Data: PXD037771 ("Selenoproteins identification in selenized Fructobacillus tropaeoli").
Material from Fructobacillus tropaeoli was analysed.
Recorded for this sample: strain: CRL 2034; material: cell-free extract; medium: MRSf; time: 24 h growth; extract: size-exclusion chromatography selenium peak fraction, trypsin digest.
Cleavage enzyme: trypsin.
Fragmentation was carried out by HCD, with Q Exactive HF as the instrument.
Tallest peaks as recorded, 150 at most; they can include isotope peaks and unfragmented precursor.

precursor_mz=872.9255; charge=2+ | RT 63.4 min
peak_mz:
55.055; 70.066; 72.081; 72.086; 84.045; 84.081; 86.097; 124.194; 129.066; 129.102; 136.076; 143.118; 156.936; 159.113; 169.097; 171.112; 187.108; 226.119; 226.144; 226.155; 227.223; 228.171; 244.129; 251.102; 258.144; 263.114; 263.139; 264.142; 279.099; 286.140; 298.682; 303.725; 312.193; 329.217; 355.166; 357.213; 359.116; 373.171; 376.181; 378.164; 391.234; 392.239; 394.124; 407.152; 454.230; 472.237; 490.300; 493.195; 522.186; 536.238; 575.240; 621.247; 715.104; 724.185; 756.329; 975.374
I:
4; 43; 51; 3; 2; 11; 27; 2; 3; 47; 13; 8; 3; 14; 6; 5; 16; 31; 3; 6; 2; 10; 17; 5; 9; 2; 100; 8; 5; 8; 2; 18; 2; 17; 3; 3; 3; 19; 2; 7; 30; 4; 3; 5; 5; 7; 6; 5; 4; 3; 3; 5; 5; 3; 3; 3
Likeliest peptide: VSGLDYGADDYVVKPF (0.90)
Formula: C81H117N17O26
Share of listed intensity explained: 79%
Cleavages seen: 7 of 15
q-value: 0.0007
Observed mass: 1743.836 Da
Peptide ends: one end was not made by the enzyme
Stretches of unproven order: V1-S2, Y6-V12, P15-F16
Assigned peaks: 70.066 Imm-P, 72.081 Imm-V, 84.081 Imm-K-NH3, 86.097 Imm-L/I, 129.066 GA internal, 136.076 Imm-Y, 143.118 GL-CO internal, 159.113 a2, 169.097 b2-H2O, 171.112 GL internal, 187.108 b2, 226.119 b3-H2O, 226.155 KP internal, 228.171 VK internal, 244.129 b3, 251.102 DY-CO internal, 258.144 SGL internal, 263.139 y2, 264.142 y2 M+1, 279.099 DY internal, 286.140 GLD internal, 329.217 a4, 357.213 b4, 373.171 SGLD internal, 378.164 DYV internal, 391.234 y3, 392.239 y3 M+1, 394.124 DDY internal, 454.230 b5-H2O, 472.237 b5, 490.300 y4, 493.195 DDYV internal